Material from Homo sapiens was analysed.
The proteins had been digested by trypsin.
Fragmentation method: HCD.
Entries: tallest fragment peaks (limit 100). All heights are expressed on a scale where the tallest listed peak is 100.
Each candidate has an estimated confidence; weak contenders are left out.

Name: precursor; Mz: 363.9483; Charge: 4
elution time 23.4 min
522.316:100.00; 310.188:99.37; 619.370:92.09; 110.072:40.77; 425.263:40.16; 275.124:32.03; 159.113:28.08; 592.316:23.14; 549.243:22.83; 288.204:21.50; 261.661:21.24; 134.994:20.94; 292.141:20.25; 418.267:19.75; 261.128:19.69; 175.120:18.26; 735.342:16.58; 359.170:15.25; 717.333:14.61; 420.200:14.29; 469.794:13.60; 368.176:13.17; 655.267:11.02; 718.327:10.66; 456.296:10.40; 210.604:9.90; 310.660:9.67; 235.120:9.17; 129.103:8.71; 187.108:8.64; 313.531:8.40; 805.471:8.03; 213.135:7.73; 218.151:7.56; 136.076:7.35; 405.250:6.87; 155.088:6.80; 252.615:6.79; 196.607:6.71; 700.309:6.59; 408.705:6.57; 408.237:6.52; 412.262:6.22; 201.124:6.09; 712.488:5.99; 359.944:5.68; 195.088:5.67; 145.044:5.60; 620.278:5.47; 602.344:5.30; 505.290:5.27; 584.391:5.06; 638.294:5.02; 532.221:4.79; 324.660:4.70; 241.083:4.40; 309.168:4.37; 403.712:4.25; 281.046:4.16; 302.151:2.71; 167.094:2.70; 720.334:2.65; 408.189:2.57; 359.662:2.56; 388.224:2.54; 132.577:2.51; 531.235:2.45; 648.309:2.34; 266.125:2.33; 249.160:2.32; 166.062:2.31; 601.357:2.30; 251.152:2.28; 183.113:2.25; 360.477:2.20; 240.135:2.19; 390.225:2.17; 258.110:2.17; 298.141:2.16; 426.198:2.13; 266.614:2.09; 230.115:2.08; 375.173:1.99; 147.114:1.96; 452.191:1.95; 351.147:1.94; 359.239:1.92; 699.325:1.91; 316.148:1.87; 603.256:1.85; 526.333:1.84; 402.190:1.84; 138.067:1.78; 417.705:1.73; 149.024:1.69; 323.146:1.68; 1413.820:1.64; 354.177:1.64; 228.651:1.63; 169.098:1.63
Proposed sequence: PGHQEVSVPPHLR, probability 99%
Calculated mass: 1451.7633 Da; Precursor mass error: +0.5 ppm; Intensity explained: 69%; Protein's organism: Homo sapiens; Stretches of unproven order: P1-H3
Fragment ions:
mz,ion
175.12,y(1)
288.20,y(2)
425.26,y(3)
213.14,y(3) 2+
522.32,y(4)
261.66,y(4) 2+
619.37,y(5)
310.19,y(5) 2+
805.47,y(7)
292.14,b(3)
420.20,b(4)
210.60,b(4) 2+
549.24,b(5)
275.12,b(5) 2+
648.31,b(6)
324.66,b(6) 2+
735.34,b(7)
368.18,b(7) 2+
408.24,y(3)-NH3
505.29,y(4)-NH3
602.34,y(5)-NH3
402.19,b(4)-H2O
531.24,b(5)-H2O
532.22,b(5)-NH3
266.61,b(5)-NH3 2+
316.15,b(6)-NH3 2+
717.33,b(7)-H2O
359.17,b(7)-H2O 2+
359.66,b(7)-NH3 2+
408.71,b(8)-H2O 2+
159.11,internal VS-CO
167.09,internal GH-CO
169.10,internal VS-H2O
187.11,internal VS
195.09,internal GH
230.12,internal QE-CO
235.12,internal PH
251.15,internal HL
258.11,internal QE
266.13,internal HQ
323.15,internal GHQ
452.19,internal GHQE
110.07,imm. H
Another precursor seems to contribute: KYLLPEKKPLAR (4+), giving y(3) 359.24, b(3) 405.25, y(4) 456.30, y(5) 584.39, y(6) 712.49